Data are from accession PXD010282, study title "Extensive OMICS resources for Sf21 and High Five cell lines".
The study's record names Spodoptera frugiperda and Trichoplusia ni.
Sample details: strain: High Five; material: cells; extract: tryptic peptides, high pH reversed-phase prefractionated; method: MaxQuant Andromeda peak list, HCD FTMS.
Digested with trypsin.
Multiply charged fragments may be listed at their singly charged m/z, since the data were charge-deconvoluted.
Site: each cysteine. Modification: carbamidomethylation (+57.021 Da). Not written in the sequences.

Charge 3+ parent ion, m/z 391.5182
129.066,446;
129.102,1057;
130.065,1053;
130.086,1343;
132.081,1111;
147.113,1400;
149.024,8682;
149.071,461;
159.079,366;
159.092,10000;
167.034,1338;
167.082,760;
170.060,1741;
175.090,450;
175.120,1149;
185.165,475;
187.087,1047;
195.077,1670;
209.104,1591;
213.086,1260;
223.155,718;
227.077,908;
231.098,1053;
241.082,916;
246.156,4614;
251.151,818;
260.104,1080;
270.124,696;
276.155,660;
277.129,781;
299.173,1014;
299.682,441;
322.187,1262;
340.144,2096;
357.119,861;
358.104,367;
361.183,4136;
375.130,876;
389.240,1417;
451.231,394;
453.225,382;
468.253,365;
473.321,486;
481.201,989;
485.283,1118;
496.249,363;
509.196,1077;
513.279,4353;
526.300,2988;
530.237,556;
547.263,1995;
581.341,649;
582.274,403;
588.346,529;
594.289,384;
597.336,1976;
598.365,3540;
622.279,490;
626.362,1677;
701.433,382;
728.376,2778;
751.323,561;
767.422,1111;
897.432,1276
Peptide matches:
  EEWMAHIEK - 99%
Chemical formula: C52H77N13O16S | Theoretical neutral mass: 1171.5332 Da | Intensity explained: 34% | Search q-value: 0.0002 | Residues the ladder does not order: E1-W3
Marked peaks: 159.092 (imm. W), 526.300 (y4), 728.376 (y6), 340.144 (internal MAH), 597.336 (y5), 389.240 (y3), 147.113 (y1), 130.086 (y1-NH3), 897.432 (y7-NH3), 322.187 (internal AHI), 129.102 (y1-H2O), 231.098 (a2), 299.173 (y5++), 241.082 (b2-H2O), 276.155 (y2), 451.231 (internal AHIE)